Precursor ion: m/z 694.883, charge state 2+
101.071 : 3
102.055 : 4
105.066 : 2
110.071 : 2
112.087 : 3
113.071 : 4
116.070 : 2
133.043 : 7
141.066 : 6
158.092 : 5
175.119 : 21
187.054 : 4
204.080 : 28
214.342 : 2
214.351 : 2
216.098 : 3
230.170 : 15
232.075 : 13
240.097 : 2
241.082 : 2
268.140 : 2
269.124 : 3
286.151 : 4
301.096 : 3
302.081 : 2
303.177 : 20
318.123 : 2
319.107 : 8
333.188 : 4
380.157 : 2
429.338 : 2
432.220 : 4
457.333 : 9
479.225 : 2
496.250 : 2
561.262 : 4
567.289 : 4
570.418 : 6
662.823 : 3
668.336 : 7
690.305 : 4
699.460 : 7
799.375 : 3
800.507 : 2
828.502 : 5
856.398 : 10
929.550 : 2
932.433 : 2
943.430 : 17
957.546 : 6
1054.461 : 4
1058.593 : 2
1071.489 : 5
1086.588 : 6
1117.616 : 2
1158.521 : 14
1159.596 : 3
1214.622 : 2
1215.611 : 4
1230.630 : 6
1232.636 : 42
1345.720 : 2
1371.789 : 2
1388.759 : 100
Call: K[TMT6plex]VLEEEEQR 0.55 or [TMT6plex]-KVLEEEEQR 0.40
Source protein: Caldesmon (CALD1, Q05682); Organism: Homo sapiens
Assignments, taking the likeliest candidate:
1388.759	prec
175.119	y(1)
303.177	y(2)
230.170	intact tag
457.333	b(2)
699.460	b(4)
957.546	b(6)
570.418	b(3)
1086.588	b(7)
828.502	b(5)
158.092	y(1)-NH3
432.220	y(3)
690.305	y(5)
561.262	y(4)
286.151	y(2)-NH3
102.055	imm. E
101.071	imm. Q
112.087	imm. R-NH3
932.433	y(7)
800.507	a(5)
1058.593	a(7)
429.338	a(2)
929.550	a(6)

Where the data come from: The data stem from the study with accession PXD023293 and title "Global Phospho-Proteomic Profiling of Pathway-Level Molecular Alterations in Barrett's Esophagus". Sample organism: Homo sapiens. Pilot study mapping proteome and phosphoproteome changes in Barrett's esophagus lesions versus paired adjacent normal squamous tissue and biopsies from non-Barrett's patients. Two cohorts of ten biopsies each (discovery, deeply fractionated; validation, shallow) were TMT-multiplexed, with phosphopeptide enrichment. The sample: material: esophageal biopsy; multiplexed: Barrett's esophagus, paired adjacent normal and non-Barrett's control biopsies. The digestion used trypsin. Spectrometer: Q Exactive HF-X. Fragments with a clear isotope pattern were recalculated as singly charged ions.